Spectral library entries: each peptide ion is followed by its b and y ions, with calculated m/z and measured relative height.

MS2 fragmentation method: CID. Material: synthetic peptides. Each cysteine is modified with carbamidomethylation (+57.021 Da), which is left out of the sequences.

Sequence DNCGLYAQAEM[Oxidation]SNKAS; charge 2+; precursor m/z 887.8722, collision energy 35
835.351 <100> "b15 2+"
782.335 <49> "y7"
1052.468 <43> "y10"
1215.531 <40> "y11"
853.372 <38> "y8"
773.337 <37> "y14 2+"
981.431 <19> "y9"
723.277 <18> "b6"
653.292 <18> "y6"
794.314 <17> "b7"
560.213 <16> "b5"
922.372 <14> "b8"
1122.452 <12> "b10"
993.409 <12> "b9"
1269.487 <11> "b11"
830.359 <10> "y15 2+"
1385.637 <10> "y13"
799.832 <9> "b14 2+"
1470.562 <9> "b13"
506.257 <8> "y5"
608.269 <4> "y11 2+"
447.129 <4> "b4"
693.322 <4> "y13 2+"
1356.520 <3> "b12"
1328.615 <3> "y12"
427.190 <3> "y8 2+"
419.225 <3> "y4"
305.182 <2> "y3"
390.108 <2> "b3"
1545.667 <1> "y14"
491.219 <1> "y9 2+"
1598.657 <1> "b14"

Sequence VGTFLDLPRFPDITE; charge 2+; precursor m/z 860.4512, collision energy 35
974.494 <100> "y8"
1202.605 <30> "y10"
746.408 <25> "b7"
1087.578 <23> "y9"
786.925 <22> "b14 2+"
1146.631 <20> "b10"
574.272 <12> "y5"
1471.794 <11> "b13"
1315.689 <10> "y11"
721.340 <10> "y6"
999.562 <10> "b9"
679.859 <9> "b12 2+"
633.324 <9> "b6"
500.285 <6> "b9 2+"
877.441 <4> "y7"
518.297 <4> "b5"
1358.710 <3> "b12"
731.882 <3> "y12 2+"
782.406 <2> "y13 2+"
843.461 <1> "b8"
1462.758 <1> "y12"
249.108 <1> "y2"
658.348 <1> "y11 2+"
405.213 <1> "b4"
362.192 <1> "y3"
810.917 <1> "y14 2+"
622.345 <1> "b11 2+"
477.219 <1> "y4"
544.293 <1> "y9 2+"
1243.683 <1> "b11"
573.819 <1> "b10 2+"
601.806 <1> "y10 2+"
1572.842 <1> "b14"
258.145 <1> "b3"
487.751 <1> "y8 2+"
1563.805 <1> "y13"
439.224 <1> "y7 2+"
1620.827 <1> "y14"

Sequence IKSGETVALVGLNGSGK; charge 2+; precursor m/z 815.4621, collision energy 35
632.336 <100> "y7"
915.526 <97> "y10"
998.588 <92> "b10"
1388.738 <86> "y15"
731.405 <64> "y8"
715.398 <59> "b7"
844.489 <58> "y9"
786.436 <57> "b8"
1115.642 <50> "y12"
758.920 <43> "y16 2+"
670.383 <36> "b14 2+"
899.520 <34> "b9"
1014.594 <31> "y11"
575.315 <28> "y6"
462.231 <27> "y5"
713.899 <26> "b15 2+"
515.282 <26> "b5"
742.409 <26> "b16 2+"
616.330 <19> "b6"
1301.706 <17> "y14"
1055.609 <16> "b11"
450.263 <15> "b9 2+"
1168.694 <14> "b12"
528.308 <13> "b11 2+"
651.357 <13> "y14 2+"
348.188 <13> "y4"
1483.812 <11> "b16"
1426.790 <11> "b15"
458.267 <11> "y10 2+"
386.240 <9> "b4"
242.186 <8> "b2"
1282.737 <8> "b13"
622.846 <7> "y13 2+"
1244.684 <6> "y13"
558.325 <6> "y12 2+"
329.218 <6> "b3"
291.166 <4> "y3"
366.206 <3> "y8 2+"
393.721 <1> "b8 2+"

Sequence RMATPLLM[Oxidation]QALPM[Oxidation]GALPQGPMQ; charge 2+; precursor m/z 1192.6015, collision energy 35
657.302 <100> "y6"
1242.670 <98> "b11"
1142.533 <91> "y11"
1727.901 <47> "b16"
1129.586 <20> "b10"
770.387 <12> "y7"
432.191 <9> "y4"
1614.816 <8> "b15"
1255.617 <8> "y12"
783.455 <7> "b7"
460.234 <7> "b4"
930.490 <6> "b8"
670.365 <6> "b12 2+"
670.370 <6> "b6"
1058.549 <6> "b9"
977.010 <4> "b18 2+"
1486.758 <4> "b13"
898.445 <4> "y9"
772.393 <4> "b14 2+"
1454.713 <3> "y14"
1045.480 <3> "y10"
375.170 <2> "y3"
1326.654 <2> "y13"
1924.969 <2> "y18"
1601.748 <2> "y15"
560.250 <2> "y5"
1953.012 <2> "b18"
1543.779 <2> "b14"
1714.833 <2> "y16"
1119.567 <1> "b21 2+"
1054.047 <1> "b20 2+"
1339.723 <1> "b12"
1827.917 <1> "y17"
841.424 <1> "y8"
807.912 <1> "b15 2+"
1824.953 <1> "b17"
557.286 <1> "b5"
359.186 <1> "b3"

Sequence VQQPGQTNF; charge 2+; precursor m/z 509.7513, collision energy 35
663.310 <100> "y6"
356.193 <69> "b3"
638.326 <51> "b6"
381.177 <43> "y3"
228.134 <13> "b2"
853.416 <5> "b8"
739.373 <4> "b7"
166.086 <3> "y1"
280.129 <3> "y2"
453.246 <1> "b4"
566.257 <1> "y5"
791.368 <1> "y7"
919.427 <1> "y8"

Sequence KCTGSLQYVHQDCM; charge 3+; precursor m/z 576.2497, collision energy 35
789.302 <100> "y6"
789.345 <100> "b13 2+"
709.330 <26> "b12 2+"
540.716 <11> "y8 2+"
519.258 <10> "b9 2+"
388.192 <7> "b7 2+"
690.233 <6> "y5"
469.724 <6> "b8 2+"
310.089 <5> "y2"
534.234 <5> "b5"
775.377 <5> "b7"
647.318 <5> "b6"
952.365 <4> "y7"
587.787 <4> "b10 2+"
799.823 <4> "y13 2+"
553.174 <3> "y4"
476.686 <3> "y7 2+"
651.817 <2> "b11 2+"
395.155 <2> "y6 2+"
938.440 <1> "b8"
447.202 <1> "b4"
324.163 <1> "b6 2+"
597.258 <1> "y9 2+"
719.808 <1> "y12 2+"
669.284 <1> "y11 2+"
425.116 <1> "y3"
390.181 <1> "b3"
224.105 <1> "b4 2+"
289.133 <1> "b2"
1037.508 <1> "b9"
1080.424 <1> "y8"
1174.567 <1> "b10"

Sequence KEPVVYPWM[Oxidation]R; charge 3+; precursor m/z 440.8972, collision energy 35
303.147 <100> "y4 2+"
605.286 <78> "y4"
553.334 <74> "b5"
384.679 <38> "y5 2+"
358.703 <38> "b6 2+"
716.398 <34> "b6"
322.154 <14> "y2"
434.213 <10> "y6 2+"
454.266 <8> "b4"
508.234 <7> "y3"
768.350 <6> "y5"
407.229 <6> "b7 2+"
277.171 <4> "b5 2+"
175.119 <3> "y1"
573.786 <3> "b9 2+"
355.198 <2> "b3"
532.273 <2> "y8 2+"
500.269 <1> "b8 2+"
596.795 <1> "y9 2+"
258.145 <1> "b2"
867.418 <1> "y6"
966.487 <1> "y7"
813.451 <1> "b7"
178.102 <1> "b3 2+"

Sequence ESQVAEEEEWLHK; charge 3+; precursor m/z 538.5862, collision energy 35
585.775 <100> "y9 2+"
635.309 <24> "y10 2+"
550.256 <13> "y8 2+"
485.735 <4> "y7 2+"
699.338 <3> "y11 2+"
199.132 <1> "y3 2+"
421.214 <1> "y6 2+"
292.171 <1> "y4 2+"
742.854 <1> "y12 2+"
397.256 <1> "y3"
583.335 <1> "y4"
712.378 <1> "y5"
284.172 <1> "y2"
515.246 <1> "b5"
841.420 <1> "y6"
217.082 <1> "b2"
444.209 <1> "b4"
345.140 <1> "b3"
970.463 <1> "y7"
1217.496 <1> "b10"
773.331 <1> "b7"
1269.611 <1> "y10"

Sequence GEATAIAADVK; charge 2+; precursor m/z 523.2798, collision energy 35
616.366 <100> "y6"
503.282 <60> "y5"
687.404 <59> "y7"
859.488 <52> "y9"
430.193 <48> "b5"
430.248 <48> "y9 2+"
788.451 <42> "y8"
432.245 <40> "y4"
543.277 <29> "b6"
614.314 <29> "b7"
361.208 <25> "y3"
685.352 <22> "b8"
359.156 <19> "b4"
187.071 <16> "b2"
258.108 <15> "b3"
246.181 <14> "y2"
800.378 <12> "b9"
899.447 <12> "b10"
494.769 <3> "y10 2+"
344.205 <1> "y7 2+"
252.145 <1> "y5 2+"
147.113 <1> "y1"

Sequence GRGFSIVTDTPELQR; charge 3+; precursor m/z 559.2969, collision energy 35
517.767 <100> "b10 2+"
642.357 <55> "y5"
717.404 <32> "b7"
321.682 <29> "y5 2+"
480.243 <22> "y8 2+"
618.336 <21> "b6"
409.730 <18> "b8 2+"
359.206 <16> "b7 2+"
467.243 <13> "b9 2+"
743.405 <12> "y6"
751.386 <9> "b14 2+"
858.432 <9> "y7"
959.479 <8> "y8"
818.452 <8> "b8"
1034.526 <7> "b10"
372.206 <7> "y6 2+"
545.304 <5> "y4"
529.777 <5> "y9 2+"
687.357 <5> "b13 2+"
416.262 <4> "y3"
429.719 <4> "y7 2+"
303.178 <4> "y2"
630.815 <3> "b12 2+"
933.479 <3> "b9"
175.119 <2> "y1"
505.252 <2> "b5"
309.672 <1> "b6 2+"
586.320 <1> "y10 2+"
418.220 <1> "b4"
566.293 <1> "b11 2+"
214.130 <1> "b2"
629.836 <1> "y11 2+"
1058.548 <1> "y9"
731.880 <1> "y13 2+"
273.156 <1> "y4 2+"
271.151 <1> "b3"
253.130 <1> "b5 2+"
703.370 <1> "y12 2+"

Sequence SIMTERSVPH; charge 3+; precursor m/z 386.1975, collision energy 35
478.735 <100> "y8 2+"
201.123 <7> "b2"
413.214 <4> "y7 2+"
362.690 <1> "y6 2+"
535.277 <1> "y9 2+"
253.130 <1> "y2"
332.164 <1> "b3"
156.077 <1> "y1"
439.230 <1> "y4"
359.681 <1> "b6 2+"
298.169 <1> "y5 2+"
433.212 <1> "b4"
352.198 <1> "y3"
562.254 <1> "b5"
595.331 <1> "y5"
724.374 <1> "y6"
825.421 <1> "y7"
403.197 <1> "b7 2+"
127.068 <1> "y2 2+"
805.387 <1> "b7"
904.456 <1> "b8"

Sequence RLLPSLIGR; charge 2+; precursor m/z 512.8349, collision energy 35
868.561 <100> "y8"
642.393 <98> "y6"
793.529 <74> "b7"
680.445 <72> "b6"
755.477 <64> "y7"
850.551 <63> "b8"
383.277 <32> "b3"
175.119 <25> "y1"
567.361 <15> "b5"
321.700 <9> "y6 2+"
232.140 <9> "y2"
545.341 <6> "y5"
270.192 <6> "b2"
480.329 <5> "b4"
345.224 <5> "y3"
378.242 <4> "y7 2+"
458.309 <4> "y4"
340.726 <2> "b6 2+"
425.779 <2> "b8 2+"
397.268 <2> "b7 2+"
284.184 <1> "b5 2+"
434.784 <1> "y8 2+"
273.174 <1> "y5 2+"